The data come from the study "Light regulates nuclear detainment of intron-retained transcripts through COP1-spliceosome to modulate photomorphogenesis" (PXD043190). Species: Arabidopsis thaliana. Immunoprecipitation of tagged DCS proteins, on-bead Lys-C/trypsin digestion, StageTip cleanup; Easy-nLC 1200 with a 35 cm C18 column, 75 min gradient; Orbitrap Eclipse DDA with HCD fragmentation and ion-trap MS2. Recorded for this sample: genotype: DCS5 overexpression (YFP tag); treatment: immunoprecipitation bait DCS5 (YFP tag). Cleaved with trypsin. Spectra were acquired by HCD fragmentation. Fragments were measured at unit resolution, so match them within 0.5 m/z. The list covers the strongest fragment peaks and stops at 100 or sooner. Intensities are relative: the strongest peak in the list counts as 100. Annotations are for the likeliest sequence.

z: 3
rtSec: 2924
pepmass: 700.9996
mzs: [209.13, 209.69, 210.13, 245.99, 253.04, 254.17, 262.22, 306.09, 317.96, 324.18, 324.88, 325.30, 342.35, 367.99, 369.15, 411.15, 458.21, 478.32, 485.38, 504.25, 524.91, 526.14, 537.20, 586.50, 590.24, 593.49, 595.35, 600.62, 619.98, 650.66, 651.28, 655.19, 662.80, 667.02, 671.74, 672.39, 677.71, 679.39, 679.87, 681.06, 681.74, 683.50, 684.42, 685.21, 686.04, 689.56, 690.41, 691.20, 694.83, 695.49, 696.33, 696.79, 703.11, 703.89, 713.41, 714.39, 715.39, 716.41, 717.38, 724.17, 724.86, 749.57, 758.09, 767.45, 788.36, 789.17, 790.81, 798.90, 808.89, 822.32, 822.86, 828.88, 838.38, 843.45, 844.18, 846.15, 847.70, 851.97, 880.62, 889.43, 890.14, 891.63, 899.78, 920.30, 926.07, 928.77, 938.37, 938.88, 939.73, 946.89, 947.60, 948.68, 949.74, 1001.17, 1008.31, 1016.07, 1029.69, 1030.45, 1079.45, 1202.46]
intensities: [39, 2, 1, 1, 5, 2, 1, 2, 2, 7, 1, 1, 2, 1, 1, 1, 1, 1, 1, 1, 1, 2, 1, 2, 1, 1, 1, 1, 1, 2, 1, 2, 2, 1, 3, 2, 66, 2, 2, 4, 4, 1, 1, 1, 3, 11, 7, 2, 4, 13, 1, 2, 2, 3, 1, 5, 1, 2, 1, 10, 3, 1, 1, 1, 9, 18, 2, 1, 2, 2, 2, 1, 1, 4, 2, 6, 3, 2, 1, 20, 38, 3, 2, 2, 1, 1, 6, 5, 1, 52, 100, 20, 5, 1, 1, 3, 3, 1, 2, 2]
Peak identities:
714.39,y7
843.45,y8
1029.69,y9
724.17,y12 2+
788.36,y13 2+
846.15,y14 2+
889.43,y15 2+
946.89,y16 2+
677.71,y17 3+
209.13,b2
324.18,b3
822.32,b14 2+
715.39,y7 isotope
Candidate peptides:
- AHDSDEFNRWEAGQVLAR, probability 99%
Modified residues: none
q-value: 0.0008
Specificity: one end was not made by the enzyme